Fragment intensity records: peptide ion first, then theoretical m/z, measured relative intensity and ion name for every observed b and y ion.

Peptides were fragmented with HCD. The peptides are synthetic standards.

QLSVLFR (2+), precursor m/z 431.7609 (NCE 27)
734.456 | 800 y6
621.372 | 10000 y5
534.340 | 1899 y4
435.271 | 7598 y3
322.187 | 2800 y2
267.674 | 200 y4++
242.150 | 600 b2
175.119 | 1200 y1

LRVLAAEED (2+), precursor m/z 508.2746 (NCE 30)
882.504 | 2200 b8
753.462 | 10000 b7
624.419 | 5298 b6
553.382 | 2900 b5
534.204 | 200 y5
482.345 | 1300 b4
392.130 | 200 y3
377.235 | 200 b7++
369.261 | 200 b3
312.713 | 200 b6++
270.192 | 400 b2
263.087 | 1200 y2
134.045 | 3201 y1

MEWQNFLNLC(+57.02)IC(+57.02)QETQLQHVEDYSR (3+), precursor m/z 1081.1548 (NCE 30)
1504.703 | 1200 y12
1375.660 | 2400 y11
1334.118 | 1500 y21++
1277.097 | 1400 y20++
1274.612 | 900 y10
1203.562 | 1500 y19++
1147.020 | 3601 y18++
1146.554 | 4399 y9
1089.999 | 1600 y17++
1033.470 | 10000 y8
953.442 | 1400 y15++
905.411 | 9399 y7
896.900 | 4600 y14++
836.340 | 1300 b6
768.352 | 5298 y6
689.271 | 900 b5
669.284 | 6499 y5
575.228 | 1200 b4
540.241 | 3799 y4
447.170 | 1500 b3
425.214 | 7500 y3
262.151 | 1600 y2
261.090 | 5898 b2
175.119 | 1200 y1

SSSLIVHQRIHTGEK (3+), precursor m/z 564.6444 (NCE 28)
1105.586 | 200 y9
968.527 | 200 y8
802.947 | 1500 y14++
773.410 | 800 b14++
759.431 | 10000 y13++
724.399 | 200 b7
715.915 | 3701 y12++
684.367 | 100 y6
659.373 | 7402 y11++
629.854 | 100 b11++
602.831 | 5898 y10++
571.283 | 300 y5
553.297 | 3101 y9++
504.783 | 100 b9++
488.271 | 300 b5
484.767 | 800 y8++
434.225 | 400 y4
375.187 | 700 b4
333.177 | 200 y3
262.103 | 700 b3
175.071 | 1899 b2
147.113 | 500 y1

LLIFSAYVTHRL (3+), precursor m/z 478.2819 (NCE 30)
1093.579 | 3457 y9
946.510 | 9878 y8
859.478 | 3457 y7
788.441 | 5801 y6
660.377 | 1852 y11++
625.378 | 7529 y5
603.835 | 5679 y10++
547.293 | 8765 y9++
526.310 | 9385 y4
473.759 | 5928 y8++
430.243 | 2222 y7++
425.262 | 2839 y3
394.724 | 1852 y6++
340.259 | 741 b3
313.193 | 741 y5++
288.203 | 1111 y2
263.658 | 494 y4++
227.175 | 10000 b2
132.102 | 1235 y1

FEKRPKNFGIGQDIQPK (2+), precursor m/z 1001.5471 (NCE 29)
1758.929 | 1053 b15
1630.870 | 526 b14
1517.786 | 2106 b13
1217.679 | 526 b10
879.968 | 10000 b15++
863.492 | 3684 y15++
815.939 | 1578 b14++
759.397 | 1578 b13++
561.314 | 1053 b4
485.308 | 2106 y4
372.224 | 526 y3
244.166 | 4736 y2

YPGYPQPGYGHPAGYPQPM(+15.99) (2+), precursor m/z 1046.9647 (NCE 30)
1832.806 | 100 y17
1830.823 | 200 b17
1612.721 | 400 y15
1605.712 | 500 b15
1442.649 | 200 b14
1387.610 | 700 y13
1385.627 | 200 b13
1217.537 | 800 b11
1070.472 | 200 y10
916.907 | 300 y17++
915.915 | 400 b17++
876.392 | 700 y8
860.394 | 200 b8
806.864 | 200 y15++
803.372 | 500 b7
721.828 | 300 b14++
708.302 | 100 y6
706.320 | 900 b6
651.281 | 200 y5
609.272 | 100 b11++
488.217 | 2000 y4
481.208 | 1500 b4
391.165 | 200 y3
318.145 | 2900 b3
263.106 | 10000 y2
261.123 | 600 b2
166.053 | 600 y1